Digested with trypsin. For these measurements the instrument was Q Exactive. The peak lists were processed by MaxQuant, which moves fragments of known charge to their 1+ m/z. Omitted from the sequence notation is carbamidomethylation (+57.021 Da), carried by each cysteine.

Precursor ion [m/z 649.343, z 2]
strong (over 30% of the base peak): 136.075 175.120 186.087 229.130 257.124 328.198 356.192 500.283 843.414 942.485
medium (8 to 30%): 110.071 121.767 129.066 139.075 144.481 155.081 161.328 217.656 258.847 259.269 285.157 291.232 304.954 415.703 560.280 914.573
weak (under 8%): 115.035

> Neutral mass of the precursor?
Take the m/z, subtract 1.00728, multiply what remains by 2, and you get 1296.671 Da.

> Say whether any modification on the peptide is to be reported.
No.

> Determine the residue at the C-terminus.
Arginine, i.e. R.

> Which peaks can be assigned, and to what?
y(1) +R = 175.120, y(4) +PVE = 500.283, y(7) +DEV = 843.414, y(8) +V = 942.485, b(2) +AG = 129.066, b(3) +G = 186.087, b(4) +A = 257.124, b(5) +V = 356.192, a(4) = 229.130, a(5) = 328.198, internal GGAV = 285.157

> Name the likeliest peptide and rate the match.
AGGAVVDEVPVER
Posterior probability: 99%
Other possibilities: -

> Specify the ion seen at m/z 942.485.
mz=942.485; ion=y(8); description=the last 8 residues (VDEVPVER), charge 1+